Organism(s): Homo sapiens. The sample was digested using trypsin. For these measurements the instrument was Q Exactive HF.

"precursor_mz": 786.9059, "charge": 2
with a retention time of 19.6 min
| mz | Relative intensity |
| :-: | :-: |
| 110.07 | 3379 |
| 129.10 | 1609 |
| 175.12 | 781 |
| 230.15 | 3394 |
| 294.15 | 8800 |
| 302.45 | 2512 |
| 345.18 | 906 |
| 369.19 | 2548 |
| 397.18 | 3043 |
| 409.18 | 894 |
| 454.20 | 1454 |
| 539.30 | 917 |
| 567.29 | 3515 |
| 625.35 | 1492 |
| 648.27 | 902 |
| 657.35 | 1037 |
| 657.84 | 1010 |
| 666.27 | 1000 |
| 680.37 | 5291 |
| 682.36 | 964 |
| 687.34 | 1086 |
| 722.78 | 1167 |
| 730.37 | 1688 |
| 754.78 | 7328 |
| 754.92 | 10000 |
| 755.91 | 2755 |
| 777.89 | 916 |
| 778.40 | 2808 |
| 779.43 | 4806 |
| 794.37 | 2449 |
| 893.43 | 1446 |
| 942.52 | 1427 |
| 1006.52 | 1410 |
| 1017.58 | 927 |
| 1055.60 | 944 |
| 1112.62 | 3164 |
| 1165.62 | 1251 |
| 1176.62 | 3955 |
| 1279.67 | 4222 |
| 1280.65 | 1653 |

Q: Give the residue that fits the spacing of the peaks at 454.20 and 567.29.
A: A gap of 113.09 fits leucine or isoleucine (L/I), residue mass 113.08.

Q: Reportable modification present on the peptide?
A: Yes - oxidation on M13.

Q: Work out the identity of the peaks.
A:
| m/z | ion |
|---|---|
| 110.07 | imm H |
| 129.10 | y1-18 |
| 230.15 | y2-64 |
| 294.15 | y2 |
| 345.18 | y3-64 |
| 369.19 | a4 |
| 397.18 | b4 |
| 409.18 | y3 |
| 454.20 | b5 |
| 539.30 | a6 |
| 567.29 | b6 |
| 625.35 | y11-64(2+) |
| 648.27 | y5-18 |
| 657.35 | y11(2+) |
| 666.27 | y5 |
| 680.37 | b7 |
| 730.37 | y6-64 |
| 777.89 | p-18(2+) |
| 778.40 | p-17(2+) |
| 779.43 | b8 |
| 794.37 | y6 |
| 893.43 | y7 |
| 942.52 | y8-64 |
| 1006.52 | y8 |
| 1017.58 | b10-18 |
| 1055.60 | y9-64 |
| 1112.62 | y10-64 |
| 1176.62 | y10 |
| 1279.67 | b12 |

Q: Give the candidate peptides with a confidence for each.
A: TGTHGLLVKQEDM(+15.99)K (0.99)

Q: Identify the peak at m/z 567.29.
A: The ion b6 gives the peak at m/z 567.29; it corresponds to the first 6 residues (TGTHGL), charge 1+.

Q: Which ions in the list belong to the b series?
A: b4, b5, b6, b7, b8 and b12.